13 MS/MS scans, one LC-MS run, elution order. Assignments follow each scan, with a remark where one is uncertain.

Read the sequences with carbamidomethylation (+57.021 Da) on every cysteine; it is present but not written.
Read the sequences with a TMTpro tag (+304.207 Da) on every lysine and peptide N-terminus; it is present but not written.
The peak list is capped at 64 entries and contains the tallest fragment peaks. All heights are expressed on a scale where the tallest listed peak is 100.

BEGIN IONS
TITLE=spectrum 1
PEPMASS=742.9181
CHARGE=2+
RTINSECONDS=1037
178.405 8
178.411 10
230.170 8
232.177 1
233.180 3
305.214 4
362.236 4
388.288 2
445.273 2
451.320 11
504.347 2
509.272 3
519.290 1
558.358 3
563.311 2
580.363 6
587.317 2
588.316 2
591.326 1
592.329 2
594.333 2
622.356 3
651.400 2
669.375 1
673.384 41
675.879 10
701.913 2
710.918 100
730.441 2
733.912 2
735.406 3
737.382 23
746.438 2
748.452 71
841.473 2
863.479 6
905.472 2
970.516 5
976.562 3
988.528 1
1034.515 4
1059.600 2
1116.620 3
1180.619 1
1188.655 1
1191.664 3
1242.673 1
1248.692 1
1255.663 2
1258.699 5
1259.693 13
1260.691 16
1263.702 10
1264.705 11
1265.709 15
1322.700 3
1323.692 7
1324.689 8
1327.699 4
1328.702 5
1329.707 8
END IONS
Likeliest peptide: GM[Oxidation]LDPAEK
Posterior probability: 99%
Calculated monoisotopic mass: 1483.8202 Da
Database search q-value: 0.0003
From protein: Peroxiredoxin-6 (PRDX6, P30041)
Species: Homo sapiens
Ions assigned:
* 305.21 = intact tag
* 362.24 = b1
* 445.27 = b2-CH4SO
* 451.32 = y1
* 509.27 = b2
* 558.36 = b3-CH4SO
* 580.36 = y2
* 622.36 = b3
* 651.40 = y3
* 673.38 = b4-CH4SO
* 710.92 = precursor-CH4SO++
* 730.44 = y4-H2O
* 733.91 = precursor-H2O++
* 737.38 = b4
* 748.45 = y4
* 841.47 = b6-CH4SO
* 863.48 = y5
* 905.47 = b6
* 970.52 = b7-CH4SO
* 976.56 = y6
* 1034.52 = b7
* 1059.60 = y7-CH4SO

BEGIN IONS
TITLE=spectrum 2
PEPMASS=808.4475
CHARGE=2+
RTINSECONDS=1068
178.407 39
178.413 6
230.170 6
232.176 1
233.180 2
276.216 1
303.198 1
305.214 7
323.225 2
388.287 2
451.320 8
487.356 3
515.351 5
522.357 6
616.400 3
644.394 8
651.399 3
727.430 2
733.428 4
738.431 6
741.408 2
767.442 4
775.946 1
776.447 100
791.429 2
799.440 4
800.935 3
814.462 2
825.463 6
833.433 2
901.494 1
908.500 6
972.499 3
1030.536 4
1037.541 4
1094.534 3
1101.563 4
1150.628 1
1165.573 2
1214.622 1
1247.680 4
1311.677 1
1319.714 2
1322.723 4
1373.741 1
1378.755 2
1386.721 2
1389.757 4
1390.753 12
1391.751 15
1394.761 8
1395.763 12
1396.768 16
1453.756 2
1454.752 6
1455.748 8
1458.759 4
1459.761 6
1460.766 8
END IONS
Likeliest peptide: PLEM[Oxidation]SSEAK
Posterior probability: 99%
Calculated monoisotopic mass: 1614.8784 Da
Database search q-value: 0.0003
From protein: StAR-related lipid transfer protein 7, mitochondrial (STARD7, Q9NQZ5)
Species: Homo sapiens
Ions assigned:
* 305.21 = intact tag
* 451.32 = y1
* 487.36 = a2
* 515.35 = b2
* 522.36 = y2
* 616.40 = a3
* 644.39 = b3
* 651.40 = y3
* 727.43 = b4-CH4SO
* 738.43 = y4
* 776.45 = precursor-CH4SO++
* 791.43 = b4
* 799.44 = precursor-H2O++
* 814.46 = b5-CH4SO
* 825.46 = y5
* 901.49 = b6-CH4SO
* 908.50 = y6-CH4SO
* 972.50 = y6
* 1030.54 = b7-CH4SO
* 1037.54 = y7-CH4SO
* 1094.53 = b7
* 1150.63 = y8-CH4SO
* 1165.57 = b8
* 1214.62 = y8

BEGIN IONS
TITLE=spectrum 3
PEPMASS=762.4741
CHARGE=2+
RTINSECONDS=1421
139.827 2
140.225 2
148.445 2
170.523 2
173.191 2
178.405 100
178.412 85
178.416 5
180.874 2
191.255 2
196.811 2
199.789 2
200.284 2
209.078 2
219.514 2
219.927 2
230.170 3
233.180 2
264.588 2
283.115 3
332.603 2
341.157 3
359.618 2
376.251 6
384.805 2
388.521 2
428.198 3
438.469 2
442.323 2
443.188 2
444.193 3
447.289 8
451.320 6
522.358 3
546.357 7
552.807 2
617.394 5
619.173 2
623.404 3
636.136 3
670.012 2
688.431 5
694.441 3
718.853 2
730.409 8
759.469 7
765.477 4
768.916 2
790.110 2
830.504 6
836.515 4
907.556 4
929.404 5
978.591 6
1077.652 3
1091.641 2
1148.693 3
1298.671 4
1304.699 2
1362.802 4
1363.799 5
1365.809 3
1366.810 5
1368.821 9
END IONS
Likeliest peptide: AAVAAAAATAK
Posterior probability: 99%
Calculated monoisotopic mass: 1522.9328 Da
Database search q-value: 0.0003
From protein: Poly(U)-binding-splicing factor PUF60 (PUF60, Q9UHX1)
Species: Homo sapiens
Ions assigned:
* 376.25 = b1
* 447.29 = b2
* 451.32 = y1
* 522.36 = y2
* 546.36 = b3
* 617.39 = b4
* 623.40 = y3
* 688.43 = b5
* 694.44 = y4
* 759.47 = b6
* 765.48 = y5
* 830.50 = b7
* 836.52 = y6
* 907.56 = y7
* 978.59 = y8
* 1077.65 = y9
* 1148.69 = y10

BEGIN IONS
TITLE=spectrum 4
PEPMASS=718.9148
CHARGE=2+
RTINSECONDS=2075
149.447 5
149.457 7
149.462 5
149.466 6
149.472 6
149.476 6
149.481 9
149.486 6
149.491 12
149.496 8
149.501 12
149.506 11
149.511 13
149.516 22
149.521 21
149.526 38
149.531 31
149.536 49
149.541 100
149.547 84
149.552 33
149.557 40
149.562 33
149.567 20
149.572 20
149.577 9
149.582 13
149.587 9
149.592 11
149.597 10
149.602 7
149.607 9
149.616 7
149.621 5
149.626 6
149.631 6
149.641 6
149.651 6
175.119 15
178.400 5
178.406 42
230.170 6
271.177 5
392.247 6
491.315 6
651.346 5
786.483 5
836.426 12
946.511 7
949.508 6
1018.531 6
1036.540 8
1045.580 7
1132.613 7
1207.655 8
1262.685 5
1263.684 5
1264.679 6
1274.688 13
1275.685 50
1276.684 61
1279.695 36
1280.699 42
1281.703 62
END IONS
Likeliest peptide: SVCGQISIIR
Posterior probability: 90%
Calculated monoisotopic mass: 1435.8142 Da
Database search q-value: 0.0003
Ions assigned:
* 175.12 = y1
* 271.18 = y2-NH3
* 392.25 = b1
* 491.32 = b2
* 651.35 = b3
* 786.48 = y7
* 836.43 = b5
* 946.51 = y8
* 949.51 = b6
* 1018.53 = b7-H2O
* 1036.54 = b7
* 1045.58 = y9

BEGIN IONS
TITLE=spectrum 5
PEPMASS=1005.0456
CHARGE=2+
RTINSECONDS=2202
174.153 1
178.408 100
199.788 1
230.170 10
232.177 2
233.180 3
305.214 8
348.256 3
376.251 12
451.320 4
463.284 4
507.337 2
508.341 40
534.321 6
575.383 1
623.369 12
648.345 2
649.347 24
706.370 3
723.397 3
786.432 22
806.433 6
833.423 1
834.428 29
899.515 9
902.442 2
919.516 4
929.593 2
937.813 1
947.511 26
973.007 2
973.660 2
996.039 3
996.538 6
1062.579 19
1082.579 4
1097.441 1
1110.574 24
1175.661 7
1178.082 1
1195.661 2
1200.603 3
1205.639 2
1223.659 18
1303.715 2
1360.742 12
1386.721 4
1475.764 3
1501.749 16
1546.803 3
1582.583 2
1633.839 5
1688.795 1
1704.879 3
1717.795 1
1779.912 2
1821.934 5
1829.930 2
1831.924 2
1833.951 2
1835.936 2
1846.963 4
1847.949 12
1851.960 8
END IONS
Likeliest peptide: ASADGQIYIYDGK
Posterior probability: 99%
Calculated monoisotopic mass: 2008.0763 Da
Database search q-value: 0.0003
From protein: WD repeat-containing protein 1 (WDR1, O75083)
Species: Homo sapiens
Ions assigned:
* 305.21 = intact tag
* 348.26 = a1
* 376.25 = b1
* 451.32 = y1
* 463.28 = b2
* 508.34 = y2
* 534.32 = b3
* 623.37 = y3
* 649.35 = b4
* 706.37 = b5
* 786.43 = y4
* 806.43 = a6
* 834.43 = b6
* 899.52 = y5
* 919.52 = a7
* 947.51 = b7
* 996.04 = precursor-H2O++
* 996.54 = precursor-NH3++
* 1062.58 = y6
* 1082.58 = a8
* 1110.57 = b8
* 1175.66 = y7
* 1195.66 = a9
* 1205.64 = b9-H2O
* 1223.66 = b9
* 1303.72 = y8
* 1360.74 = y9
* 1386.72 = b10
* 1475.76 = y10
* 1501.75 = b11
* 1546.80 = y11
* 1633.84 = y12

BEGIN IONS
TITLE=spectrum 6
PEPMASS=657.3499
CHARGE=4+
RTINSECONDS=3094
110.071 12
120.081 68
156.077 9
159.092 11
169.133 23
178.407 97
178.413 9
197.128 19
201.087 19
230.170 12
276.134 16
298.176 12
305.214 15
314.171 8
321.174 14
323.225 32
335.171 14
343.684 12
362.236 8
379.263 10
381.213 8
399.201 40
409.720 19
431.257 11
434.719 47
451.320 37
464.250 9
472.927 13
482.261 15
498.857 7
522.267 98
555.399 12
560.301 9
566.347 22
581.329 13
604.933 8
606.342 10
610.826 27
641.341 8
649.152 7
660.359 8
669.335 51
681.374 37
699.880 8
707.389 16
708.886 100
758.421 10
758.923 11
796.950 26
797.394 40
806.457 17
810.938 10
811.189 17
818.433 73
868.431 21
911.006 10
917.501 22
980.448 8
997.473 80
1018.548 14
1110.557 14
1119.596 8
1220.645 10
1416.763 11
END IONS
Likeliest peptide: GCFQAEIVPVTTTVHDDK at M+1
Posterior probability: 99%
Calculated monoisotopic mass: 2624.3765 Da
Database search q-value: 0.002
From protein: 3-ketoacyl-CoA thiolase, peroxisomal (ACAA1, P09110)
Species: Homo sapiens
Ions assigned:
* 110.07 = immonium H
* 120.08 = immonium F
* 169.13 = internal-VP-CO
* 197.13 = internal-VP
* 201.09 = internal-AE
* 276.13 = internal-FQ
* 298.18 = internal-PVT
* 305.21 = intact tag
* 314.17 = internal-AEI
* 362.24 = b1
* 409.72 = y4++
* 451.32 = y1
* 472.93 = y10+++
* 522.27 = b2
* 560.30 = y7++
* 566.35 = y2
* 610.83 = y8++
* 641.34 = a3
* 660.36 = y9++
* 669.34 = b3
* 681.37 = y3
* 699.88 = y10-H2O++
* 708.89 = y10++
* 758.42 = y11++
* 758.92 = y11++ iso1
* 797.39 = b4
* 818.43 = y4
* 868.43 = b5
* 917.50 = y5
* 980.45 = b6-NH3
* 997.47 = b6
* 1018.55 = y6
* 1110.56 = b7
* 1119.60 = y7
* 1220.65 = y8
* 1416.76 = y10

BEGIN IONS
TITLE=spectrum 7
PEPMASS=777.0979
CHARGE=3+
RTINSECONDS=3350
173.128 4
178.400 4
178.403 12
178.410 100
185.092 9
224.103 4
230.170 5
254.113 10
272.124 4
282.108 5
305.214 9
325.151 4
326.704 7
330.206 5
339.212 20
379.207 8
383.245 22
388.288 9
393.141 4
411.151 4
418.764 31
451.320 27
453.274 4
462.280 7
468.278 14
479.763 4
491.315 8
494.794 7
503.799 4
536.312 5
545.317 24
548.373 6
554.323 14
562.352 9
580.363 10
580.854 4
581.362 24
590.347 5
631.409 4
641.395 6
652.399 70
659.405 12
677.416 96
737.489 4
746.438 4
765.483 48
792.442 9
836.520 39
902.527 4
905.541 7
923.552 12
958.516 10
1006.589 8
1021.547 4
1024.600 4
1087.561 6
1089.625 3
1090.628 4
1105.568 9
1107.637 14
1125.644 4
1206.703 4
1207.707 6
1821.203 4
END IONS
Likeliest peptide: no peptide assigned

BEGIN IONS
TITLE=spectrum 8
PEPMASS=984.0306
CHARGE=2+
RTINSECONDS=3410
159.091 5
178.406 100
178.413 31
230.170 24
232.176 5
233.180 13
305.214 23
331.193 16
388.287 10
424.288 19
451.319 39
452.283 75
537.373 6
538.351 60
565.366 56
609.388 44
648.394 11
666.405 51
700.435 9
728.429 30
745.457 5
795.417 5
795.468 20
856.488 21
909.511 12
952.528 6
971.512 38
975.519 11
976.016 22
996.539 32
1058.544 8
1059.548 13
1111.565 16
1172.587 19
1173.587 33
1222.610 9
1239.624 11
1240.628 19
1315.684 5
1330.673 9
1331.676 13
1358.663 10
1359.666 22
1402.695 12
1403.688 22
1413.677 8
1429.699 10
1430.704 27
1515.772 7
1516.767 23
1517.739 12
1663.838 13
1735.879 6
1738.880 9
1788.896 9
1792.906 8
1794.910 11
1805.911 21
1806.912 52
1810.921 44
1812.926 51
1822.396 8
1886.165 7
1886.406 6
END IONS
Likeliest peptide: FLYQDSNWASK
Posterior probability: 99%
Calculated monoisotopic mass: 1966.0446 Da
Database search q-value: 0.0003
From protein: Transferrin receptor protein 1 (TFRC, P02786)
Species: Homo sapiens
Ions assigned:
* 159.09 = immonium W
* 305.21 = intact tag
* 424.29 = a1
* 451.32 = y1
* 452.28 = b1
* 537.37 = a2
* 538.35 = y2
* 565.37 = b2
* 609.39 = y3
* 700.44 = a3
* 728.43 = b3
* 795.47 = y4
* 856.49 = b4
* 909.51 = y5
* 971.51 = b5
* 975.52 = precursor-NH3++
* 976.02 = precursor-NH3++ iso1
* 996.54 = y6
* 1058.54 = b6
* 1111.57 = y7
* 1172.59 = b7
* 1222.61 = y8-NH3
* 1239.62 = y8
* 1330.67 = a8
* 1331.68 = a8 iso1
* 1358.66 = b8
* 1402.70 = y9
* 1429.70 = b9
* 1515.77 = y10

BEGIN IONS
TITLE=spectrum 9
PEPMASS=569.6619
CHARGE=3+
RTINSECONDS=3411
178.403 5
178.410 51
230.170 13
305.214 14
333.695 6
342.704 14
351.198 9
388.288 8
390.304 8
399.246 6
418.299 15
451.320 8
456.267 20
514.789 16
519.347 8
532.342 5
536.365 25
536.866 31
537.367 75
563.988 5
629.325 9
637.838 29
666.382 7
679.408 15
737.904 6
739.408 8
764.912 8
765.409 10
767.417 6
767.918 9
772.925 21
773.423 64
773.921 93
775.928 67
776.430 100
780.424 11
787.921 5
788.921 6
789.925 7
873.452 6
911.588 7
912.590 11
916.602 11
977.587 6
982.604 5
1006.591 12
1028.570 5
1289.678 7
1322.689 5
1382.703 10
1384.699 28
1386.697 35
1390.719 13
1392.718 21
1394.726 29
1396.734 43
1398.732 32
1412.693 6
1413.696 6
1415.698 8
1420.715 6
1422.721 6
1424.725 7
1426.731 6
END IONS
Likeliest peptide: unidentified

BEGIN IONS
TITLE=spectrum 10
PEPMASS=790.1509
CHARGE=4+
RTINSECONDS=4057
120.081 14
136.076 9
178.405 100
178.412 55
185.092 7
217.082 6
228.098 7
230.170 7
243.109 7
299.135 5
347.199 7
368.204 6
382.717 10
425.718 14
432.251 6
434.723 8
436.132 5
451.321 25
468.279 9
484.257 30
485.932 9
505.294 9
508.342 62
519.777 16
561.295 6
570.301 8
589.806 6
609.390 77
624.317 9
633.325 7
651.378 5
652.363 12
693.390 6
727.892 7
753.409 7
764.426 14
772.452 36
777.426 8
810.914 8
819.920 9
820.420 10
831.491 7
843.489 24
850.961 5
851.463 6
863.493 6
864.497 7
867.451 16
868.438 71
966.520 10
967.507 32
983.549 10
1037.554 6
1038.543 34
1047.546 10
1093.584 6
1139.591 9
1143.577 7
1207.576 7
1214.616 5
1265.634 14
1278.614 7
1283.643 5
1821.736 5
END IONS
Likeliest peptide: Q[Deamidated]AFTDVATGSLGQGLGAACGM[Oxidation]AYTGK
Posterior probability: 98%
Calculated monoisotopic mass: 3156.5717 Da
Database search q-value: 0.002
From protein: Transketolase (TKT, P29401)
Species: Homo sapiens
Ions assigned:
* 120.08 = immonium F
* 136.08 = immonium Y
* 217.08 = internal-TD
* 243.11 = internal-GQG
* 436.13 = internal-ACGM[Oxidation]
* 451.32 = y1
* 505.29 = b2
* 508.34 = y2
* 609.39 = y3
* 652.36 = b3
* 753.41 = b4
* 772.45 = y4
* 843.49 = y5
* 868.44 = b5
* 967.51 = b6
* 983.55 = y7-CH4SO
* 1038.54 = b7
* 1047.55 = y7
* 1139.59 = b8
* 1143.58 = y8-CH4SO
* 1207.58 = y8
* 1214.62 = y9-CH4SO
* 1265.63 = b10-H2O
* 1278.61 = y9
* 1283.64 = b10

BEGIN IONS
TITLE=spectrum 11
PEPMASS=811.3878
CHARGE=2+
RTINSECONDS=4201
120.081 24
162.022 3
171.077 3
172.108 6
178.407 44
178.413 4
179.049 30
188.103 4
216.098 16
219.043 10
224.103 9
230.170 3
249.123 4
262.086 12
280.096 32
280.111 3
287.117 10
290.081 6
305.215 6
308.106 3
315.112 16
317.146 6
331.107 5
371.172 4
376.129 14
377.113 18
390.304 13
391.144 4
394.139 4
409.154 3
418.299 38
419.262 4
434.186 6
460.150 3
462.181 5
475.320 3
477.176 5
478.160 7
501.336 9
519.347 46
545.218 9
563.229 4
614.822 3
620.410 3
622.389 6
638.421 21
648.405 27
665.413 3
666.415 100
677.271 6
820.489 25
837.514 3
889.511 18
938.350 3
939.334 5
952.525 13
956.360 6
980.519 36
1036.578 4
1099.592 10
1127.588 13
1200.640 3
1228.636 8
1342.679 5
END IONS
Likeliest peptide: ITFPGCFTNTC
Posterior probability: 99%
Calculated monoisotopic mass: 1620.7601 Da
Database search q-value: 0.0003
From protein: Isopentenyl-diphosphate Delta-isomerase 1 (IDI1, Q13907)
Species: Homo sapiens
Ions assigned:
* 120.08 = immonium F
* 179.05 = y1
* 188.10 = internal-TN-CO
* 216.10 = internal-TN
* 249.12 = internal-TF
* 262.09 = y2-H2O
* 280.10 = y2
* 280.11 = internal-CF-CO
* 305.22 = intact tag
* 308.11 = internal-CF
* 315.11 = internal-PGC
* 317.15 = internal-TNT
* 376.13 = y3-H2O
* 377.11 = y3-NH3
* 390.30 = a1
* 391.14 = internal-CFT-H2O
* 394.14 = y3
* 409.15 = internal-CFT
* 418.30 = b1
* 462.18 = internal-FPGC
* 477.18 = y4-H2O
* 478.16 = y4-NH3
* 501.34 = b2-H2O
* 519.35 = b2
* 563.23 = internal-PGCFT
* 638.42 = a3
* 648.41 = b3-H2O
* 666.42 = b3
* 677.27 = internal-PGCFTN
* 820.49 = b5
* 938.35 = y8-H2O
* 939.33 = y8-NH3
* 952.53 = a6
* 956.36 = y8
* 980.52 = b6
* 1099.59 = a7
* 1127.59 = b7
* 1200.64 = a8
* 1228.64 = b8
* 1342.68 = b9

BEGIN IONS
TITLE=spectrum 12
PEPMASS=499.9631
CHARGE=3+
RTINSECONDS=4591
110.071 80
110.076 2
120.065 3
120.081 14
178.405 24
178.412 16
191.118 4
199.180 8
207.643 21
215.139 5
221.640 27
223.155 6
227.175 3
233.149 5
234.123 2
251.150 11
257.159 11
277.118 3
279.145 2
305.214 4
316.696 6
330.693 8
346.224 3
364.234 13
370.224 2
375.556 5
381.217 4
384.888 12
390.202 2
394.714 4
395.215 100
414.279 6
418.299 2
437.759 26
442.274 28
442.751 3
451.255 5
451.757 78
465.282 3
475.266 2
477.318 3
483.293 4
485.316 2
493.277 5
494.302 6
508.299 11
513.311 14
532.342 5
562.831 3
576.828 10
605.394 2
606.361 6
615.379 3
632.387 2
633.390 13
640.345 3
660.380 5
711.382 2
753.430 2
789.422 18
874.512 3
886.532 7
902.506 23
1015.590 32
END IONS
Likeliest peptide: HAFEIIHLLT
Posterior probability: 99%
Calculated monoisotopic mass: 1496.8676 Da
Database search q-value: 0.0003
From protein: Small ribosomal subunit protein uS7 (RPS5, P46782)
Species: Homo sapiens
Ions assigned:
* 110.07 = immonium H
* 120.07 = y1
* 120.08 = immonium F
* 199.18 = internal-II-CO
* 215.14 = y2-H2O
* 221.64 = b1++
* 223.16 = internal-IH-CO
* 227.18 = internal-II
* 233.15 = y2
* 251.15 = internal-IH
* 257.16 = b2++
* 277.12 = internal-FE
* 305.21 = intact tag
* 330.69 = b3++
* 364.23 = internal-IIH
* 390.20 = internal-FEI
* 395.22 = b4++
* 414.28 = a1
* 442.27 = b1
* 442.75 = b5-H2O++
* 451.76 = b5++
* 465.28 = y4-H2O
* 477.32 = internal-IIHL
* 483.29 = y4
* 485.32 = a2
* 493.28 = internal-EIIH
* 508.30 = b6++
* 513.31 = b2
* 576.83 = b7++
* 632.39 = a3
* 660.38 = b3
* 789.42 = b4
* 874.51 = a5
* 902.51 = b5
* 1015.59 = b6

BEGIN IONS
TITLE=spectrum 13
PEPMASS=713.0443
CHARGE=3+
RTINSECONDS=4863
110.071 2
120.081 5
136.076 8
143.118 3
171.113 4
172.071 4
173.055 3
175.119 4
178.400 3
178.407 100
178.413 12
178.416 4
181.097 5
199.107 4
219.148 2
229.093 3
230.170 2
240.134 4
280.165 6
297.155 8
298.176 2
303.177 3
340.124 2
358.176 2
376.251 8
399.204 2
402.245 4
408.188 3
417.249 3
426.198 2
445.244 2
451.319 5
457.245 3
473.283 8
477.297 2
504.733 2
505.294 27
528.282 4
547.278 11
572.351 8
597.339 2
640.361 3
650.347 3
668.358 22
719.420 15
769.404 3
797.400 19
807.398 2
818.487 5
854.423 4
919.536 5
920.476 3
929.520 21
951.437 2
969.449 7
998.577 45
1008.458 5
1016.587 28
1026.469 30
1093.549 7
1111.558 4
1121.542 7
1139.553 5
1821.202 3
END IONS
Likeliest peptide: AEYEGD[Dehydrated]GIPTVFVAVAGR
Posterior probability: 50%
Alternatives: AEYEGDGIPT[Dehydrated]VFVAVAGR, 15%
Same sequence; the site is what is uncertain.
Ions assigned, taking the likeliest candidate:
* 120.08 = immonium F
* 136.08 = immonium Y
* 143.12 = internal-GI-CO
* 171.11 = internal-GI
* 175.12 = y1
* 181.10 = internal-PT-H2O
* 199.11 = internal-PT
* 280.17 = internal-PTV-H2O
* 298.18 = internal-PTV
* 303.18 = y3
* 376.25 = b1
* 402.25 = y4
* 417.25 = internal-VFVA
* 445.24 = internal-PTVF
* 473.28 = y5
* 477.30 = a2
* 505.29 = b2
* 572.35 = y6
* 640.36 = a3
* 650.35 = b3-H2O
* 668.36 = b3
* 719.42 = y7
* 769.40 = a4
* 797.40 = b4
* 818.49 = y8
* 854.42 = b5
* 919.54 = y9
* 951.44 = b6
* 998.58 = y10-H2O
* 1008.46 = b7
* 1016.59 = y10
* 1093.55 = a8
* 1121.54 = b8

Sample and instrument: This one is from Homo sapiens. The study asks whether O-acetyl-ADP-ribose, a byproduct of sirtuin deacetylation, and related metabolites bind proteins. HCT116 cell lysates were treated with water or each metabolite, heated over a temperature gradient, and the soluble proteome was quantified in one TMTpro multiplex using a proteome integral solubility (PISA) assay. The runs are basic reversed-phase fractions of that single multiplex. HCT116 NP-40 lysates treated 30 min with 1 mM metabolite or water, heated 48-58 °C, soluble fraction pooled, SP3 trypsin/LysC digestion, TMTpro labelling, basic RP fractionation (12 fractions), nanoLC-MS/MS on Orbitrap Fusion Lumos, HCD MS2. Experimental condition: strain: HCT116; material: cell lysate; extract: soluble fraction after 48-58 °C heat gradient; multiplexed treatments: water control, O-acetyl-ADP-ribose, ADP-ribose, nicotinamide, NAD, AMP (1 mM each). The enzyme used for digestion was trypsin. Spectra were recorded on Orbitrap Fusion Lumos using HCD fragmentation.